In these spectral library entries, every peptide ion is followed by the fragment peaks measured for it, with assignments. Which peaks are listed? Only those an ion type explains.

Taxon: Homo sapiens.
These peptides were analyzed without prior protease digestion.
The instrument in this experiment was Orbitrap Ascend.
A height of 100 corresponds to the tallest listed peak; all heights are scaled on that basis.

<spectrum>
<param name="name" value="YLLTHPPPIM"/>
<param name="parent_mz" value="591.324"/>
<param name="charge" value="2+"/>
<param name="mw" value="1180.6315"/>
<masses>110.0714 136.0758 150.0585 215.1395 235.1192 249.1597 277.1553 360.1947 363.2022 405.2494 411.7297 451.2511 457.2469 460.2545 554.3011 600.3513 610.3389 628.3445 725.3974 792.4036 822.4547 905.4918 1018.5798 1032.5906</masses>
<heights>9 71 22 6 5 100 27 10 5 14 12 6 20 6 93 12 5 10 12 10 13 67 19 40</heights>
<ann>"imm. H" "imm. Y" "y(1)" "internal LT" "internal HP" "a(2)" "b(2)" "y(3)" "b(6)^2" "internal PPPI" "b(7)^2" "b(8)-H2O^2" "y(4)" "b(8)^2" "y(5)" "a(5)" "b(5)-H2O" "b(5)" "b(6)" "y(7)" "b(7)" "y(8)" "y(9)" "b(9)"</ann>
</spectrum>
Estimated probability: 99%

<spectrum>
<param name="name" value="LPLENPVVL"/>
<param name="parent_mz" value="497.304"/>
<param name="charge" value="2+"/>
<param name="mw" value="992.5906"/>
<masses>132.1020 183.1494 211.1449 231.1704 453.2706 454.2310 567.3145 650.3472 664.3674 735.4418 763.4343 862.5002</masses>
<heights>14 9 5 27 5 17 100 8 16 32 37 11</heights>
<ann>"y(1)" "a(2)" "b(2)" "y(2)" "b(4)" "internal PLEN" "b(5)" "internal PLENPV" "b(6)" "a(7)" "b(7)" "b(8)"</ann>
</spectrum>
Estimated probability: 99%

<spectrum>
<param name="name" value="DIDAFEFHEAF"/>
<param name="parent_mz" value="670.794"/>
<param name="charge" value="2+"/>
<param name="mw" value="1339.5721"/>
<masses>110.0713 120.0809 166.0867 201.1234 229.1188 344.1447 414.1779 503.2259 779.3387 926.4031 1104.4620 1112.4722</masses>
<heights>8 35 14 100 10 16 9 13 10 7 8 32</heights>
<ann>"imm. H" "imm. F" "y(1)" "a(2)" "b(2)" "b(3)" "internal EFH" "y(4)" "y(6)" "y(7)" "b(9)" "y(9)"</ann>
</spectrum>
Estimated probability: 99%

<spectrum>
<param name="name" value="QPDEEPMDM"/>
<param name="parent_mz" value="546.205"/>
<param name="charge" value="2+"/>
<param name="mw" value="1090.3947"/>
<masses>150.0585 247.0746 265.0853 344.1276 453.1625 471.1728 493.1766 581.2197 582.2087 599.2301 678.2756 696.2845 809.3141 827.3292 924.3414 942.3461</masses>
<heights>100 12 55 70 26 16 13 45 19 41 12 12 32 23 40 14</heights>
<ann>"y(1)" "y(2)-H2O" "y(2)" "internal PMD" "b(4)-NH3" "internal PDEE" "y(4)" "b(5)-H2O" "b(5)-NH3" "b(5)" "b(6)-H2O" "b(6)" "b(7)-H2O" "b(7)" "b(8)-H2O" "b(8)"</ann>
</spectrum>
Estimated probability: 99%